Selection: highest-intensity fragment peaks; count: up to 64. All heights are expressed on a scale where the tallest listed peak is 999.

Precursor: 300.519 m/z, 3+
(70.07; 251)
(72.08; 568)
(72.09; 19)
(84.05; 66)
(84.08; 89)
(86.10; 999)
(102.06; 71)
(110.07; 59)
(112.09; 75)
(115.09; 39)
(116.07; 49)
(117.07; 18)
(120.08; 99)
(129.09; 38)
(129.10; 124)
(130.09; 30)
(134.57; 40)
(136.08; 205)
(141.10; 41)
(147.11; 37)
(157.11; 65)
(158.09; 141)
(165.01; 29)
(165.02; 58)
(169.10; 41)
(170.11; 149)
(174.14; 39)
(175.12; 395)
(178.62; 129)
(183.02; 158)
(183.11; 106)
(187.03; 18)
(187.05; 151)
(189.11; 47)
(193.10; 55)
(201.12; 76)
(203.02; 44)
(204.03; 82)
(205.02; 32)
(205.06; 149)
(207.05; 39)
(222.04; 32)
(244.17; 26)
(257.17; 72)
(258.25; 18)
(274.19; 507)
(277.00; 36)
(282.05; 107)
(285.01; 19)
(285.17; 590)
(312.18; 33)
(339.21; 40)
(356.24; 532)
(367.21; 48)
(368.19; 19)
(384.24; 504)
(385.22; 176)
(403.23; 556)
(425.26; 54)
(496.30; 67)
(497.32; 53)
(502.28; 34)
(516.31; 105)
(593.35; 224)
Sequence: RQVLEVR, high, 99%
Molecular formula: C38H70N14O11; Taxon: Sordaria macrospora
Peak assignments:
72.08: immonium V
84.05: immonium E-H2O
86.10: immonium L/I
102.06: immonium E
112.09: immonium R-NH3
134.57: b2-NH3^2
157.11: y1-H2O
158.09: y1-NH3
175.12: y1
257.17: a2
274.19: y2
285.17: b2
356.24: a3
367.21: b3-NH3
384.24: b3
385.22: y3-H2O
403.23: y3
497.32: b4
516.31: y4

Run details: The sample analysed here came from Sordaria macrospora. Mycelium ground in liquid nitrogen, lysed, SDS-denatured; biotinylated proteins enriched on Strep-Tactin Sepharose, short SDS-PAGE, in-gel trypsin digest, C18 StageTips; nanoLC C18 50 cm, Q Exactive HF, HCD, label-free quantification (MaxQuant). Sample conditions: material: mycelium; medium: Sordaria Westergaard's medium with 50 nM biotin and 40 mg/L arginine; time: 4 days growth; treatment: biotin boost 10 µM, 30 min; extract: biotin affinity purification (Strep-Tactin). Proteins were digested with trypsin. These spectra were measured on Q Exactive HF. Note that fragments of known charge are reported as if singly charged.